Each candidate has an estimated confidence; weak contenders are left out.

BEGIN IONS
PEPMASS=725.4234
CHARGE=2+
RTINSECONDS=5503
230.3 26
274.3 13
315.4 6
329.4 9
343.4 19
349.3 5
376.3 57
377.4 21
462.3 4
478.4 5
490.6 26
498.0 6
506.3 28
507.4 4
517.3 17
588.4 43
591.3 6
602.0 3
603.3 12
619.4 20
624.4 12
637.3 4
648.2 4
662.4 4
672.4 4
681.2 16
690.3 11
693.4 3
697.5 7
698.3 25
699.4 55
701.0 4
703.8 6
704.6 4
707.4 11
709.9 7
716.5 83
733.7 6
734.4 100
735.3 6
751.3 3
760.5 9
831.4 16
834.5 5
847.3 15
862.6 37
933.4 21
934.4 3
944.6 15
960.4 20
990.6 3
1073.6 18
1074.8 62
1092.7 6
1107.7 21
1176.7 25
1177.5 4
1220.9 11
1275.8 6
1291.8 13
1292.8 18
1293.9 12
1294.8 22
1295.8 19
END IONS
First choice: [+229.1629]-LYLDQPDK[+229.1629], near certain, 99%
Mods: a TMT 6/10/11-plex tag on the N-terminus and a TMT 6/10/11-plex tag on K8 | Calculated monoisotopic mass: 1448.8281 Da | Precursor mass error: +2.9 ppm | Backbone bonds with an ion: 6 of 7 | From protein: AP-3 complex subunit beta (PAPYR_3863, A0ABQ8URH9) | Species: Paratrimastix pyriformis | Observed mass: 1448.832 Da
Ion assignments: 734.4 (b4), 1074.8 (b7), 376.3 (y1), 699.4 (y4-NH3), 588.4 (y3), 862.6 (b5), 506.3 (b2), 377.4 (y1 13C), 1107.7 (y7), 619.4 (b3), 343.4 (b1), 831.4 (y5), 944.6 (y6), 735.3 (b4 13C), 315.4 (a1), 591.3 (a3), 834.5 (a5), 478.4 (a2), 507.4 (b2 13C)

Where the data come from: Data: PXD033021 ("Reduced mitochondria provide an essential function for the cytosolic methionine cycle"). This one is from Paratrimastix pyriformis. Recorded for this sample: material: cells; tmt channels: differential centrifugation subcellular fractions (LOPIT). Peptides were generated by digestion with trypsin. Instrument used: Orbitrap Fusion. Fragmentation used: CID. Low-resolution MS/MS; allow 0.5 m/z on fragment masses.